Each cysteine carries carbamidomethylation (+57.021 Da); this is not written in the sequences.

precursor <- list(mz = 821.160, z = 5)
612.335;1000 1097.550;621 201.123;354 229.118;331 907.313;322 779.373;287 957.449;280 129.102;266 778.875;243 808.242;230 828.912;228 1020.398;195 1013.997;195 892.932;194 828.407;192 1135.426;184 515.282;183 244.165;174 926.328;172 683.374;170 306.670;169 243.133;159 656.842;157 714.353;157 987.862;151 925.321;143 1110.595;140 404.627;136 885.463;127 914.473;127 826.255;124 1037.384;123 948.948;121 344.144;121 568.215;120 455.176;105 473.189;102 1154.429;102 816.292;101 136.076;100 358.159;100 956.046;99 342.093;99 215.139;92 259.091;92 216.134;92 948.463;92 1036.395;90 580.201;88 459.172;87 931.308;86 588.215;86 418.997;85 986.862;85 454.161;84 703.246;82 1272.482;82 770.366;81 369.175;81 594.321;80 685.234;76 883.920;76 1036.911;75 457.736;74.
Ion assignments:
129.102 y1-H2O
201.123 int ID-CO
215.139 int IE-CO
216.134 int SK
229.118 int ID
243.133 int IE
244.165 y2
259.091 int EE
306.670 y6++
344.144 int DDL
358.159 int DIE
369.175 int PPSS
459.172 int DDLD
473.189 int DIED
515.282 y5
594.321 y6-H2O
612.335 y6
656.842 y13++
683.374 y7
714.353 y14++
770.366 y15-NH3++
778.875 y15++
779.373 y15++ iso1
828.407 y16++
828.912 y16++ iso1
883.920 y17-H2O++
885.463 y9
892.932 y17++
948.948 y18-NH3++
957.449 y18++
1013.997 y19++
1097.550 y11
Likeliest peptide: [Acetyl]-HDGHDDDVIDIEDDLDDVIEEVEDSKPDTTAPPSSPK
P(correct): 90%
Mods: acetylation on the N-terminus | Chemical formula: C171H261N43O74 | Theoretical neutral mass: 4100.7982 Da | Cleavages seen: 13 of 36 | Stretches of unproven order: H1-V18, S25-K26, P27-D28, P33-S35, P36-K37

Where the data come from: The sample analysed here came from Homo sapiens. Peptides were fragmented with HCD.